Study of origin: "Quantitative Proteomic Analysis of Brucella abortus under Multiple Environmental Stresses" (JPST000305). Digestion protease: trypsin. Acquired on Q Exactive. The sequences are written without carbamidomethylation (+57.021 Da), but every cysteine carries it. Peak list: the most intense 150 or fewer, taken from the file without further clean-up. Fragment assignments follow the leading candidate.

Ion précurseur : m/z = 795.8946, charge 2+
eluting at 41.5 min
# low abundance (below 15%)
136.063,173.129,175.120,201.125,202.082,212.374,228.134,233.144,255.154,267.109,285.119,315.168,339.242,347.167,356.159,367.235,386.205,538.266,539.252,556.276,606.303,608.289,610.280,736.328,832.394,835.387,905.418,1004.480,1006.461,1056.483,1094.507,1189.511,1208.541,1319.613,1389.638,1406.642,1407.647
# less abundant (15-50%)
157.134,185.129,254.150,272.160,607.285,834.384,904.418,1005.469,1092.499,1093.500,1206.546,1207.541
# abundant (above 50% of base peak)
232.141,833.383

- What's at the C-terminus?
  Arginine, symbol R.

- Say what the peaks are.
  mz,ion
175.120,y1 +R
232.141,y2 +G
347.167,y3 +N[+0.9840]
607.285,y5 +PY
736.328,y6 +E
833.383,y7 +P
904.418,y8 +A
1005.469,y9 +T
1092.499,y10 +S
1206.546,y11 +N
1319.613,y12 +L
185.129,b2 +AI
272.160,b3 +S
1189.511,y11-NH3
1389.638,y13-NH3
254.150,b3-H2O
367.235,b4-H2O
157.134,a2
173.129,int(IS-CO)
201.125,int(IS)
202.082,int(NS)
228.134,int(LN)
315.168,int(SLN)
233.144,y2 isotope
255.154,b3-H2O isotope
608.289,y5 isotope
834.384,y7 isotope
835.387,y7 2nd isotope
905.418,y8 isotope
1093.500,y10 isotope
1094.507,y10 2nd isotope
1207.541,y11 isotope
1208.541,y11 2nd isotope

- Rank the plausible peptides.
  AISLNSTAPEPYN[+0.9840]GR - near certain, 99%

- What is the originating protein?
  TPR domain protein (BruAb2_0269, Q579I1), residues 208 to 222.